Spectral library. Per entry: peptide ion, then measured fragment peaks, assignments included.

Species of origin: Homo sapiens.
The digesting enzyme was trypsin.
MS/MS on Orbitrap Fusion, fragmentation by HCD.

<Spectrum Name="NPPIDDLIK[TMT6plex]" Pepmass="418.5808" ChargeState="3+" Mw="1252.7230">
<MZ>110.071 120.081 166.086 183.149 184.108 211.144 212.103 230.170 250.118 292.129 308.197 309.156 326.171 331.254 366.703 371.239 375.273 376.275 385.236 420.773 422.239 423.224 431.245 434.771 441.198 489.360 516.334 520.241 538.251 544.330 550.299 618.241 623.341 634.283 635.268 651.337 652.293 737.384 748.353 765.378</MZ>
<i>0.07 0.05 0.03 0.06 0.07 0.02 0.04 0.09 0.03 0.02 0.04 0.03 0.03 0.02 0.02 0.03 0.04 1.00 0.04 0.05 0.02 0.07 0.10 0.03 0.12 0.34 0.03 0.02 0.17 0.05 0.02 0.07 0.02 0.02 0.04 0.03 0.07 0.02 0.02 0.05</i>
<ann>"" "" "" "internal-PI-CO" "a2" "internal-PI" "b2" "cleaved tag" "" "b3-NH3" "internal-PPI" "b3" "internal-PID" "" "" "" "" "y1" "" "" "b4" "internal-PPID" "" "" "internal-PIDD" "y2" "" "b5-NH3" "internal-PPIDD" "" "" "" "" "b6-H2O" "b6-NH3" "internal-PPIDDL" "b6" "a7" "b7-NH3" "b7"</ann>
</Spectrum>
Estimated probability: 99%

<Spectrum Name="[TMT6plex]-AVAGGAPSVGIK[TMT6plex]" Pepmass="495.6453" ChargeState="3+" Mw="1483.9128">
<MZ>110.071 136.076 149.551 157.097 167.081 173.461 185.092 230.170 238.155 248.180 264.670 266.150 293.181 301.207 317.202 341.182 376.275 400.276 415.270 426.267 454.261 471.313 489.360 504.335 520.772 528.333 546.381 576.353 585.356 628.398 645.450 656.393 690.399 732.482 742.467 822.468 829.534 840.478 953.463 996.569</MZ>
<i>0.08 0.06 0.05 0.07 0.17 0.03 0.10 0.13 0.03 0.03 0.03 0.05 0.03 0.05 0.03 0.03 0.52 0.08 0.06 0.03 0.06 0.05 0.20 0.04 0.04 0.08 0.94 0.03 0.53 0.23 0.18 1.00 0.06 0.19 0.06 0.19 0.05 0.15 0.03 0.05</i>
<ann>"" "" "" "internal-VG" "internal-PS-H2O" "" "internal-PS" "cleaved tag" "" "" "" "" "" "b1" "" "internal-PSVG" "y1" "b2" "y6++" "" "" "b3" "y2" "" "" "b4" "y3" "" "b5" "a6" "y4" "b6" "" "y5" "" "b8-H2O" "y6" "b8" "" "b10"</ann>
</Spectrum>
Estimated probability: 99%

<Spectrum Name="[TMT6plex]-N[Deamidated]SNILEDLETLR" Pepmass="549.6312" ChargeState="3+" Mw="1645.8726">
<MZ>102.055 120.081 136.075 173.452 173.462 175.119 201.123 215.139 229.118 230.170 239.095 243.134 288.203 319.165 345.197 358.161 376.275 389.251 432.227 433.297 489.360 507.314 517.230 518.294 545.268 546.272 546.375 608.363 631.369 633.418 658.353 659.356 695.396 746.404 755.486 772.439 857.435 875.447 988.530 1016.510</MZ>
<i>0.05 0.21 0.04 0.09 0.27 0.12 0.04 0.07 0.06 0.06 0.04 0.06 0.05 0.07 0.14 0.06 0.21 0.18 0.05 0.23 0.04 0.07 0.05 0.25 0.05 0.92 0.06 0.05 0.52 0.06 0.06 1.00 0.07 0.42 0.04 0.13 0.15 0.79 0.22 0.12</i>
<ann>"E immonium" "" "" "" "" "y1" "internal-DL-CO" "internal-TL" "internal-DL" "cleaved tag" "" "internal-LE" "y2" "" "b1" "internal-LED" "" "y3" "b2" "" "" "" "" "y4" "" "b3" "" "" "" "" "" "b4" "" "y6" "" "b5" "y7-H2O" "y7" "y8" "b7"</ann>
</Spectrum>
Estimated probability: 99%

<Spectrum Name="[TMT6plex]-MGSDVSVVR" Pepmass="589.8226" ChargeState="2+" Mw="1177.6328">
<MZ>158.093 173.460 175.119 230.170 257.161 333.215 361.210 376.275 394.694 403.700 447.221 463.309 559.357 560.307 580.816 584.324 596.360 619.399 620.292 716.397 719.360 732.479 734.069 734.401 734.739 735.071 788.381 806.392 818.438 877.467 887.453 905.462 949.477 950.467 1004.529 1006.495 1020.516 1021.517 1023.511 1024.534</MZ>
<i>0.11 0.31 0.77 0.89 0.26 0.15 0.21 0.18 0.12 0.10 0.11 0.15 0.94 0.09 0.20 0.21 0.16 0.18 1.00 0.14 0.22 0.10 0.10 0.11 0.17 0.13 0.30 0.65 0.41 0.11 0.13 0.60 0.21 0.11 0.31 0.10 0.31 0.68 0.78 0.60</i>
<ann>"y1-NH3" "" "y1" "cleaved tag" "y2-NH3" "a1" "b1" "" "" "" "" "" "y5" "" "prec-H2O++" "" "" "" "b4" "" "b5" "" "" "" "" "" "b6-H2O" "b6" "y8" "a7" "b7-H2O" "b7" "" "" "b8" "" "" "" "" ""</ann>
</Spectrum>
Estimated probability: 99%